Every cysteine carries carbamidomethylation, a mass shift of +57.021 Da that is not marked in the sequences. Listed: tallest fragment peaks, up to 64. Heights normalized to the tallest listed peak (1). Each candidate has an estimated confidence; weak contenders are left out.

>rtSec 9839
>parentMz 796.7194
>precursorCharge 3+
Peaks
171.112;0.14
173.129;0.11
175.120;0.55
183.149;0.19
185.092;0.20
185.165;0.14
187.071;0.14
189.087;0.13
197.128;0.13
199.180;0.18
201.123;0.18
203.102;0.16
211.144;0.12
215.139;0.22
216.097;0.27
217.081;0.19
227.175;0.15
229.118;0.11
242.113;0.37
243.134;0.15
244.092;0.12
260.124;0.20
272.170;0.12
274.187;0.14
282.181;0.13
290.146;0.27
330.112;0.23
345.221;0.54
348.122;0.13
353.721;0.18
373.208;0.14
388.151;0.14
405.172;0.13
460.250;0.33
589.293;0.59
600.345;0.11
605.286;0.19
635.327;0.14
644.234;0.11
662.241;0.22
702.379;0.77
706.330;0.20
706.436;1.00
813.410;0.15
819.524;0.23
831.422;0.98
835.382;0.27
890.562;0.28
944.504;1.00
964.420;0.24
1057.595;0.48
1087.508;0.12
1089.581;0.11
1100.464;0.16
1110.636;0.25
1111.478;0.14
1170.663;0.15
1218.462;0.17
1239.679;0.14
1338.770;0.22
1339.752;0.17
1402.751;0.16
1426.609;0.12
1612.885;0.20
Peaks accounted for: 171.112 int. AV; 175.120 y1; 185.092 int. SP; 187.071 int. AD; 189.087 a2; 199.180 int. LL-28; 215.139 int. LE-28; 217.081 b2; 227.175 int. LL; 243.134 int. LE; 244.092 int. ADG; 274.187 y2; 282.181 int. PAL; 330.112 b3-18; 345.221 y3; 348.122 b3; 460.250 y4; 589.293 y5; 644.234 b7-18; 662.241 b7; 702.379 y6; 813.410 y7-18; 831.422 y7; 944.504 y8; 1057.595 y9; 1170.663 y10; 1218.462 b12; 1338.770 y12; 1426.609 b14-18
Putative peptide: DTMADGAWDSPALLLELEDAVR, probability 99%
Modified residues: none; Chemical formula: C103H162N26O37S; Explained intensity: 55%; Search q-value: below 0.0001; Protein's organism: Mus musculus; Residues the ladder does not order: D1-T2, A4-A7, W8-S10, P11-A12

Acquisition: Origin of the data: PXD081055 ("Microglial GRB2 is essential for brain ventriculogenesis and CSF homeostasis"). The material is from Mus musculus. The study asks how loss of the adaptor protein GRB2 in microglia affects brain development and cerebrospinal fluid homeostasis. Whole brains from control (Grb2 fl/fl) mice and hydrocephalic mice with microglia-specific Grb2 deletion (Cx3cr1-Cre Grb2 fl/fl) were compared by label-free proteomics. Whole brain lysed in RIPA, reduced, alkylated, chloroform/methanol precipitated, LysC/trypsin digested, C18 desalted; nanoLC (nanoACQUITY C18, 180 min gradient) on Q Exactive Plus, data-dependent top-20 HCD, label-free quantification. The sample: material: whole brain; genotype: wild type (Grb2 fl/fl control). Protease for the digest: trypsin. Which instrument and fragmentation? Q Exactive Plus and HCD.